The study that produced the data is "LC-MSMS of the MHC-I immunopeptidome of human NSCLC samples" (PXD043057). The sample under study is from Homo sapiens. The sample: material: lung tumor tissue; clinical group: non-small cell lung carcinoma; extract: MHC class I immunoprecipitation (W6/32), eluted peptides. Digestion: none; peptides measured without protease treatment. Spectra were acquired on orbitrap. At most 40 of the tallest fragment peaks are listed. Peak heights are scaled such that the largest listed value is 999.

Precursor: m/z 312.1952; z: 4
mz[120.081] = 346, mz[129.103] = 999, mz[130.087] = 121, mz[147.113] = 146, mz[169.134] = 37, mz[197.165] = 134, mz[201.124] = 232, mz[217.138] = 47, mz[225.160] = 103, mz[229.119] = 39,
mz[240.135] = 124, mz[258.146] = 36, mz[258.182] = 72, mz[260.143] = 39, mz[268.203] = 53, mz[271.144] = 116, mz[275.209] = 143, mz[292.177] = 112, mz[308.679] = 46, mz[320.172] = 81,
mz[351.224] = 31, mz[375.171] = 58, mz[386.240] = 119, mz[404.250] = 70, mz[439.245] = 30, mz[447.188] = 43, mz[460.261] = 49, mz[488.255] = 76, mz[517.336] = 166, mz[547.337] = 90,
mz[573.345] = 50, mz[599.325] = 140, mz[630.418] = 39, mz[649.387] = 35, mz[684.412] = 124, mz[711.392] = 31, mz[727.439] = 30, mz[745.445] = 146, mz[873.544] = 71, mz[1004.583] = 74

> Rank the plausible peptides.
KIMKDILEKK
ID confidence: 99%

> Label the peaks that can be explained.
- y1-H2O, 129.10
- y4, 517.34
- y1, 147.11
- y6, 745.45
- y2, 275.21
- b5-NH3, 599.33
- y1-NH3, 130.09
- y3-H2O, 386.24
- b2-NH3, 225.16
- internal-IMKD, 488.26
- y8, 1004.58
- y2-NH3, 258.18
- y7, 873.54
- y3, 404.25
- internal-MKD, 375.17
- b5²⁺, 308.68
- y5, 630.42
- y6-H2O, 727.44